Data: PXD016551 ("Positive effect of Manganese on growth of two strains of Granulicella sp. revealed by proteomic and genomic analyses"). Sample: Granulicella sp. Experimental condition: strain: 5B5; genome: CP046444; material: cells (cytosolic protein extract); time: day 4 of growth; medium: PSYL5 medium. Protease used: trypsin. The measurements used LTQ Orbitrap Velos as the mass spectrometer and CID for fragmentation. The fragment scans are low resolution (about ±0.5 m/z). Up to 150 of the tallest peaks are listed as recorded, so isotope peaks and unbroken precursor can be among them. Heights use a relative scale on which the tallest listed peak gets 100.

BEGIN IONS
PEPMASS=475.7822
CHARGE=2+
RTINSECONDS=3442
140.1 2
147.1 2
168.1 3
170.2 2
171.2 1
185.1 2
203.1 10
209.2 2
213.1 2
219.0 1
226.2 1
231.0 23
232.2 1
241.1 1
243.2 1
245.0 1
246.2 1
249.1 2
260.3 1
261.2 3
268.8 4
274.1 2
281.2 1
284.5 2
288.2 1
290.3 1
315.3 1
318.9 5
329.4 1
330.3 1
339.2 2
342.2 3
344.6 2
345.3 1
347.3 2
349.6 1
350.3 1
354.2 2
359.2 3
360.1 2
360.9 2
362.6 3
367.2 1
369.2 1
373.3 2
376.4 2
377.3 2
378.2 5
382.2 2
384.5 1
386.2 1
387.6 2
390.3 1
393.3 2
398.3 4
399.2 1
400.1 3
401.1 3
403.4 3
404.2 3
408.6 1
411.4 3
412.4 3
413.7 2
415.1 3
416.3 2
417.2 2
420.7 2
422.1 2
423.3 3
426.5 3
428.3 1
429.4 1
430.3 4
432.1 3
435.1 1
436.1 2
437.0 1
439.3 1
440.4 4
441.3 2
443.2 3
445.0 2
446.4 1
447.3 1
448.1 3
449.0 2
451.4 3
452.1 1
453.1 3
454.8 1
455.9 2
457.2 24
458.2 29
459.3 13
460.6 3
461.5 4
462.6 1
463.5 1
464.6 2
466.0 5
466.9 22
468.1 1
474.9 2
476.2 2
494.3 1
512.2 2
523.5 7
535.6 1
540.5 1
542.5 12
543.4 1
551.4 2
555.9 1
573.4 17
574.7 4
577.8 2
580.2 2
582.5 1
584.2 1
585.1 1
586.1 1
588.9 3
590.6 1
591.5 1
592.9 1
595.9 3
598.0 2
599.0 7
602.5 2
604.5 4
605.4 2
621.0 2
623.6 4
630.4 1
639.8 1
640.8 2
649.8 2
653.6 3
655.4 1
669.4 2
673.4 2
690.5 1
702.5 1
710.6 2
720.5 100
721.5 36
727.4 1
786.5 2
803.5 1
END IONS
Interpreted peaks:
| m/z | ion |
|---|---|
| 373.3 | y3 |
| 573.4 | y5 |
| 720.5 | y6 |
| 231.0 | b2 |
| 378.2 | b3 |
| 786.5 | b7-H2O |
| 203.1 | a2 |
| 466.9 | prec-H2O++ |
| 721.5 | y6 iso1 |
Leading candidate: TEFTVILK - 0.80; or something unlisted - 0.20
Precursor neutral mass: 949.550 Da